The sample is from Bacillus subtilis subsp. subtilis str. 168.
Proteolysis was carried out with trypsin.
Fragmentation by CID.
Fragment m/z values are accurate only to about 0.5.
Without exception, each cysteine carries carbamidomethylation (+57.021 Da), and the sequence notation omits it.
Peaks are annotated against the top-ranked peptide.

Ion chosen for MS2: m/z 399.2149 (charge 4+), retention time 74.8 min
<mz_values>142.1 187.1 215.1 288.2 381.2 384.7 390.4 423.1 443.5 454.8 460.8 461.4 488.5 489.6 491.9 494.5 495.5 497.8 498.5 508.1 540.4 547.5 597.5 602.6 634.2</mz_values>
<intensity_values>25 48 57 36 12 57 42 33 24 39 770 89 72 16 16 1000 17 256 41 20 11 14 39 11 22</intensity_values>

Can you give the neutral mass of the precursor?
1592.830 Da, found by subtracting 1.00728 from the m/z and multiplying the difference by 4.

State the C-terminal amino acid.
Arginine, symbol R.

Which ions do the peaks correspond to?
288.2 y2+, 384.7 y9+++, 634.2 y10++, 423.1 y10+++, 460.8 y11+++, 494.5 y12+++, 215.1 b2+, 187.1 a2+

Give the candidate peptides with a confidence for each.
  ITLDHEFVVHDIR, 0.99

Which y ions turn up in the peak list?
y2, y9, y10, y11 and y12.

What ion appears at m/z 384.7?
The peak at m/z 384.7 is the ion y9+++, which here means the last 9 residues (HEFVVHDIR), charge 3+.